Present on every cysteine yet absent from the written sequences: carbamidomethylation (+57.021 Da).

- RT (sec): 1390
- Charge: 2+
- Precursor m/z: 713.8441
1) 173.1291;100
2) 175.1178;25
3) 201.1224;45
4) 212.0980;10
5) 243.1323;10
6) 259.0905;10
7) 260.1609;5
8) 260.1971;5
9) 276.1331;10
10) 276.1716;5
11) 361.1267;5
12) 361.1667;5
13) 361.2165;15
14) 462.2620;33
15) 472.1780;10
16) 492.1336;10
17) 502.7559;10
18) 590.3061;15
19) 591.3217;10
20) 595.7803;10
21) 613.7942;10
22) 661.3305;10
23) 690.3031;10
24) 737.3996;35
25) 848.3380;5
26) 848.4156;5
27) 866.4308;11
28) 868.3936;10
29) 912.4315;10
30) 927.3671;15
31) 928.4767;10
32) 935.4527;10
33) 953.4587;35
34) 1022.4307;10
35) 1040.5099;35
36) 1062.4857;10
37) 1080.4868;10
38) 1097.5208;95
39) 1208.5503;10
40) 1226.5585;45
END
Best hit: SLEGSSEFQTSVR, near certain, 99%
Monoisotopic mass: 1425.6736 Da
Precursor mass error: +0.0 ppm
Share of listed intensity explained: 76%
Bond coverage: 9 of 12
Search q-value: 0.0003
Protein: Proteasome adapter and scaffold protein ECM29 (LOC101497912, A0A1S3DZP2)
Residues: 590-602
Order taken from the database: S1-L2, F8-Q9, S11-V12
What each peak is:
173.1291  a2
175.1178  y1
201.1224  b2
243.1323  internal LE
276.1331  internal FQ
361.2165  y3
462.2620  y4
613.7942  y11 2+
661.3305  y12-H2O 2+
690.3031  b7
737.3996  y6
848.4156  y7-H2O
866.4308  y7
935.4527  y8-H2O
953.4587  y8
1040.5099  y9
1080.4868  y10-NH3
1097.5208  y10
1208.5503  y11-H2O
1226.5585  y11

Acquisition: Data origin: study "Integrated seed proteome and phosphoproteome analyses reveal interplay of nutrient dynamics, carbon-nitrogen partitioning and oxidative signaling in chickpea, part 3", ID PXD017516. Sample: Cicer arietinum. Digestion of the proteins employed trypsin. The instrument in this experiment was TripleTOF 6600.